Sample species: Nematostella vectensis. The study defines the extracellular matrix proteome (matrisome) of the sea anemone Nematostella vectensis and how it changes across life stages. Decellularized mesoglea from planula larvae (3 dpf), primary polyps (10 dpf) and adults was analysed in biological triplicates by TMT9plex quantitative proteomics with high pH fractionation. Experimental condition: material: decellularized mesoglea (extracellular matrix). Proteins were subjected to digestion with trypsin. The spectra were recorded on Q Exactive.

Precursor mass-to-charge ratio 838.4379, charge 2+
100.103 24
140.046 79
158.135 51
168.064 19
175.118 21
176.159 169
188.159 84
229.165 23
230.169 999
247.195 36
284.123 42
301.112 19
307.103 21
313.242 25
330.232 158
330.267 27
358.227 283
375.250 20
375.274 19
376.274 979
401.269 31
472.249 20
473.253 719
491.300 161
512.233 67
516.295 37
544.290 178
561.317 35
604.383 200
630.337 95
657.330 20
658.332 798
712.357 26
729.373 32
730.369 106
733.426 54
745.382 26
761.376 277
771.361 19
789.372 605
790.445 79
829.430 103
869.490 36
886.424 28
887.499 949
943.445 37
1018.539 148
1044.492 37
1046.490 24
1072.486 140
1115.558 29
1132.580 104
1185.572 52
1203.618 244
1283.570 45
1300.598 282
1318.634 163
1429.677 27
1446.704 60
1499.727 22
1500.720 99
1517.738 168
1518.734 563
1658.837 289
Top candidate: [+229.1629]-QDANMPGELDK[+229.1629]
Assignment confidence: very strong, 99%
PTMs: a TMT 6/10/11-plex tag on the N-terminus and a TMT 6/10/11-plex tag on K11
Calculated monoisotopic mass: 1674.8653 Da
Share of listed intensity explained: 79%
Bond coverage: 10 of 10
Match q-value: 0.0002
From protein: Lissencephaly-1 homolog (v1g242515, A7S338)
Protein positions: 33-43
Order not fixed by the main ion series: none
Matched peaks:
376.274	y1 +K[+229.1629]
491.300	y2 +D
604.383	y3 +L
733.426	y4 +E
790.445	y5 +G
887.499	y6 +P
1018.539	y7 +M
1132.580	y8 +N
1203.618	y9 +A
1318.634	y10 +D
358.227	b1 +[+229.1629]-Q
473.253	b2 +D
544.290	b3 +A
658.332	b4 +N
789.372	b5 +M
886.424	b6 +P
943.445	b7 +G
1072.486	b8 +E
1185.572	b9 +L
1300.598	b10 +D
869.490	y6-H2O
1115.558	y8-NH3
771.361	b5-H2O
1283.570	b10-NH3
330.232	a1
516.295	a3
630.337	a4
761.376	a5
1044.492	a8
829.430	precursor-H2O 2+
284.123	int(PGE)
301.112	int(DAN)
512.233	int(PGELD)
230.169	tag ion